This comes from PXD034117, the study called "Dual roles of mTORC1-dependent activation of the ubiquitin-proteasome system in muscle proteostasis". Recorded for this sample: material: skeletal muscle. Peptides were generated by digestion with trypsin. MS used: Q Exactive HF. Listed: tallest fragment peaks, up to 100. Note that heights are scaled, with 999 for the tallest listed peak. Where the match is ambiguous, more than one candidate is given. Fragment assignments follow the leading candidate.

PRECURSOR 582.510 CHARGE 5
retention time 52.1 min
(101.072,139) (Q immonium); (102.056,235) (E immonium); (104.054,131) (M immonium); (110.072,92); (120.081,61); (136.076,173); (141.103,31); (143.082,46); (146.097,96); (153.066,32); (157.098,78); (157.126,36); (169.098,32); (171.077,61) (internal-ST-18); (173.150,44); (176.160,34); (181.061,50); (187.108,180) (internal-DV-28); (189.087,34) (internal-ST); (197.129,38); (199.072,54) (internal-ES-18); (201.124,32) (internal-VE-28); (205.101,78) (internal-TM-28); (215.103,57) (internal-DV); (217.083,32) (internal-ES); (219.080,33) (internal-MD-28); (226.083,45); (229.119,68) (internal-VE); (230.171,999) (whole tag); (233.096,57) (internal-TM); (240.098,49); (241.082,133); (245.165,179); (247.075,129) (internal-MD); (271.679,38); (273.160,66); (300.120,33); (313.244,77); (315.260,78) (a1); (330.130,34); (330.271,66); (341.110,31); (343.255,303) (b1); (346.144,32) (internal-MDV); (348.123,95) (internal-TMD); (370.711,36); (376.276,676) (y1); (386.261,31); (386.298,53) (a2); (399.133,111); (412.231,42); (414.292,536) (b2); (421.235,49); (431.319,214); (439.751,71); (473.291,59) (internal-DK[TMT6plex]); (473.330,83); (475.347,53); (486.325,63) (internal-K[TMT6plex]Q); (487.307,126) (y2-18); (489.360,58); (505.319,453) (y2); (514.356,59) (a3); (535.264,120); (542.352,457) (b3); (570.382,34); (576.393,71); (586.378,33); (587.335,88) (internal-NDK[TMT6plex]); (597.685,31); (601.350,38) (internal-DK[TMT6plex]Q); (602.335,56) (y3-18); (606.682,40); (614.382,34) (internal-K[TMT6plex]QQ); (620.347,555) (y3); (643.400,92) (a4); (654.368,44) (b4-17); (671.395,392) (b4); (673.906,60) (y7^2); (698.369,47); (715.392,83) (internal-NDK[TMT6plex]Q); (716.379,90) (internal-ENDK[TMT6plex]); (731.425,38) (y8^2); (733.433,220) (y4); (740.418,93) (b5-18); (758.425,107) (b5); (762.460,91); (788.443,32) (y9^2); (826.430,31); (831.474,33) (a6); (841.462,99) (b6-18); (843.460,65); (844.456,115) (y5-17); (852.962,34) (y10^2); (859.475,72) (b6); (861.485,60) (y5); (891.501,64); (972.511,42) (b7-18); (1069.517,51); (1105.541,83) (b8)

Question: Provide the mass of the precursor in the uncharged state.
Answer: Result 2907.514 Da; calc: (m/z − 1.00728) × 5.

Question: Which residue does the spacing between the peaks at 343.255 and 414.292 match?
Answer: Subtraction gives 71.037, which matches the residue mass of alanine (A) (71.037).

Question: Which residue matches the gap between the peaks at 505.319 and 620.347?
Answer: The spacing of 115.028 matches aspartate (D), whose residue mass is 115.027.

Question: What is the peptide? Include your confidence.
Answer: [TMT6plex]-LAQESTMDVENDK[TMT6plex]QQLDEK[TMT6plex]
Confidence: 99%

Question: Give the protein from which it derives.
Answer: Myosin-1 (Myh1, Q5SX40), residues 1068 to 1086.

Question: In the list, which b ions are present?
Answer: b1, b2, b3, b4, b5, b6 and b8.

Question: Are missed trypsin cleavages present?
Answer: missed=1; after K13.

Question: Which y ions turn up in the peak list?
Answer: y1, y2, y3, y4, y5, y7, y8, y9 and y10.